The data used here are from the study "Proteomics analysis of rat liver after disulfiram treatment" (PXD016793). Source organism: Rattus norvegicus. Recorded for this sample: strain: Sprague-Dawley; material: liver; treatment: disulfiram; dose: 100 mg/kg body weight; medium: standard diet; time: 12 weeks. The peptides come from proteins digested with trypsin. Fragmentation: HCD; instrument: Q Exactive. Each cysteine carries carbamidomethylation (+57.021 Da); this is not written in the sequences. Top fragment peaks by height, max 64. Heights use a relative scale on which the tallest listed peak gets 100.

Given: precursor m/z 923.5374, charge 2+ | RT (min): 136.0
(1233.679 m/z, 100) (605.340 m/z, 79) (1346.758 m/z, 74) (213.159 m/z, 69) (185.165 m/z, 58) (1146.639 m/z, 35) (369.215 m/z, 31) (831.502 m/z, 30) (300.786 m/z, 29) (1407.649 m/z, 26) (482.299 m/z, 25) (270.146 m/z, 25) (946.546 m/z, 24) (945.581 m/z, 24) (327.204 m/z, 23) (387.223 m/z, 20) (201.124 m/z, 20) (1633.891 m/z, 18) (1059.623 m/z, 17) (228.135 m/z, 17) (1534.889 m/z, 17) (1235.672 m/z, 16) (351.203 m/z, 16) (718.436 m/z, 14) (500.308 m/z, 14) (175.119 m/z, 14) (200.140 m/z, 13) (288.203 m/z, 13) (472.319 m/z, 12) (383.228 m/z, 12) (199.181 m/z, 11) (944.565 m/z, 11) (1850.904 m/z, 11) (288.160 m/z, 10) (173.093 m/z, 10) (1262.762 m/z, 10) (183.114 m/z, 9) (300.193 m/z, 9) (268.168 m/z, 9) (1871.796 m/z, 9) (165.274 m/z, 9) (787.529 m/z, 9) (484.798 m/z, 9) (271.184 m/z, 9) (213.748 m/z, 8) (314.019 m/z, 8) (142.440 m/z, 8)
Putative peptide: VLSSIISSLDLLPYGLR (confidence 99%)
Mods: none
Molecular formula: C85H144N20O25
Intensity explained: 65%
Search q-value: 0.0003
Source protein: IQ motif containing GTPase activating protein 2 (Iqgap2, A0A8I6AM38)
Protein positions: 1058-1074
Protein's organism: Rattus norvegicus
Precursor neutral mass: 1845.060 Da
Order not shown by the fragments: V1-L2, P13-G15
Assigned peaks: 175.12 y1, 183.11 internal LS-H2O, 185.17 a2, 201.12 internal LS, 213.16 b2, 288.20 y2, 300.19 b3, 369.22 b4-H2O, 387.22 b4, 482.30 b5-H2O, 500.31 b5, 605.34 y5, 718.44 y6, 831.50 y7, 946.55 y8, 1059.62 y9, 1146.64 y10, 1233.68 y11, 1346.76 y12, 1633.89 y15